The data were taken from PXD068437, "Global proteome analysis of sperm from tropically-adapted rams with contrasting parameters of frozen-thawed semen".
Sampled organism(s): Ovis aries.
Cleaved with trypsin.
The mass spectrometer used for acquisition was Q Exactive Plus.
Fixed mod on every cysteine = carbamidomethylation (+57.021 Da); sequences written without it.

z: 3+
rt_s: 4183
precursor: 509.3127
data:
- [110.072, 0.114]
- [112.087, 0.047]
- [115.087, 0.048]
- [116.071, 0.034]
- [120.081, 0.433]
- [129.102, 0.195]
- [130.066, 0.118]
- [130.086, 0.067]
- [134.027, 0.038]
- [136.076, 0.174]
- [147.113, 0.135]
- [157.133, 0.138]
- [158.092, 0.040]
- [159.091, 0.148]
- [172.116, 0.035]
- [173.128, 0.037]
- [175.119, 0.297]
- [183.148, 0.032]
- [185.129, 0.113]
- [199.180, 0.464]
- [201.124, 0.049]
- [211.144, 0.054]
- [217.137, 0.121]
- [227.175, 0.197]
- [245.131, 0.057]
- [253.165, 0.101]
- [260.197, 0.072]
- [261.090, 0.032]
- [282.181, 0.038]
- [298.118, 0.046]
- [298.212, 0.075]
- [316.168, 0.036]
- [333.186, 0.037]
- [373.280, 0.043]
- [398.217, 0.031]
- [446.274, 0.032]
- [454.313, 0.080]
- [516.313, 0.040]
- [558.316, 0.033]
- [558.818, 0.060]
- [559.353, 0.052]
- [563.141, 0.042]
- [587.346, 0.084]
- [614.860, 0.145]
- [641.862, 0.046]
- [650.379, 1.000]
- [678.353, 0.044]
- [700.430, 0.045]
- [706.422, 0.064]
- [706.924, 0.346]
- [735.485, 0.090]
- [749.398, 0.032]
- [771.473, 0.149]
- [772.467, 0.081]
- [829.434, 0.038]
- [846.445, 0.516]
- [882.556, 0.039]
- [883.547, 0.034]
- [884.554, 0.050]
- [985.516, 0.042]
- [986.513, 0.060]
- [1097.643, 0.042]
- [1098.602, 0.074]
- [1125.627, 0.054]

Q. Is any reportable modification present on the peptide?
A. No, none.

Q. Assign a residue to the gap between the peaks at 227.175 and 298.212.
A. The spacing of 71.037 matches alanine (A), whose residue mass is 71.037.

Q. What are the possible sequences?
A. ILALLRPALFNER (prob. 99%)

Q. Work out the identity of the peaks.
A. R-NH3 immonium at 112.087 | F immonium at 120.081 | int LA-CO at 157.133 | y(1)-NH3 at 158.092 | y(1) at 175.119 | int LA at 185.129 | a(2) at 199.180 | b(2) at 227.175 | int PAL at 282.181 | b(3) at 298.212 | int ALLR at 454.313 | y(9)²⁺ at 558.316 | y(10)²⁺ at 614.860 | y(11)-NH3²⁺ at 641.862 | y(11)²⁺ at 650.379 | y(5) at 678.353 | y(12)²⁺ at 706.924 | y(6) at 749.398 | y(7) at 846.445 | y(8)-NH3 at 985.516 | y(9)-NH3 at 1098.602

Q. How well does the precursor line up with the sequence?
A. The error is +1.5 ppm relative to the theoretical m/z of 509.3120.

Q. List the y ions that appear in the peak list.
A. y1, y5, y6, y7, y9, y10, y11 and y12.